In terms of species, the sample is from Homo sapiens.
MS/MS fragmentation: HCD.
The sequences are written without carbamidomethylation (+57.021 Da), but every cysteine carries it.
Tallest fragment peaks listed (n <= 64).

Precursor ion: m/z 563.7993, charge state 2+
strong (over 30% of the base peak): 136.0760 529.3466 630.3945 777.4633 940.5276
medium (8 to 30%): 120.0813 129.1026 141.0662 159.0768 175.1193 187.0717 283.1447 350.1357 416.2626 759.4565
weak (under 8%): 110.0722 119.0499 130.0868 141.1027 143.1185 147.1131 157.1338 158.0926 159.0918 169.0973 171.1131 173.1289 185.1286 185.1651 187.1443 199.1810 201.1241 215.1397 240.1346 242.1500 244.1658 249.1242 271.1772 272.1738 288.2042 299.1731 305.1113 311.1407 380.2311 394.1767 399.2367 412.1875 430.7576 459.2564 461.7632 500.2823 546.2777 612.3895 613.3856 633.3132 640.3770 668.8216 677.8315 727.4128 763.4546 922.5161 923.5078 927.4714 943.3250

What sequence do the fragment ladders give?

Given a precursor m/z of 563.7993 and a charge of 2+, the neutral mass equals 1125.584 Da.

The y ladder begins at 19.018 (water plus a proton) and is read from the C-terminus:
y1 175.1193: +156.1015 = R
y2 288.2042: +113.0849 = L/I
y3 416.2626: +128.0584 = Q
y4 529.3466: +113.0840 = L/I
y5 630.3945: +101.0479 = T
y6 777.4633: +147.0688 = F
y7 940.5276: +163.0643 = Y
Spacing between the final y ion and MH+: 186.06 = perhaps W, or A + D, or E + G (order unknown)

b series from the N-terminal end, starting value H+ (1.007):
b ion 187.0717: +186.0644 = perhaps W, or A + D, or E + G (order unknown)
b ion 350.1357: +163.0640 = Y

Sequence with mass gaps: <gap 186.0644>YFTLQLR. Each L may be isoleucine.

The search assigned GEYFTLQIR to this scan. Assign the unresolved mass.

186.0644 = GE (calculated 186.064)
The peptide's calculated mass is 1125.582 Da.

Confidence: near certain, 99%
Peaks accounted for:
120.0813  immonium F
136.0760  immonium Y
158.0926  y_1-NH3+
159.0768  a_2+
175.1193  y_1+
187.0717  b_2+
187.1443  int(TL-CO)
215.1397  int(TL)
242.1500  int(LQ)
249.1242  int(FT)
271.1772  y_2-NH3+
283.1447  int(YF-CO)
288.2042  y_2+
311.1407  int(YF)
350.1357  b_3+
380.2311  y_6-H2O++
394.1767  int(YFT-H2O)
399.2367  y_3-NH3+
412.1875  int(YFT)
416.2626  y_3+
461.7632  y_7-H2O++
529.3466  y_4+
612.3895  y_5-H2O+
630.3945  y_5+
759.4565  y_6-H2O+
777.4633  y_6+
922.5161  y_7-H2O+
923.5078  y_7-NH3+
940.5276  y_7+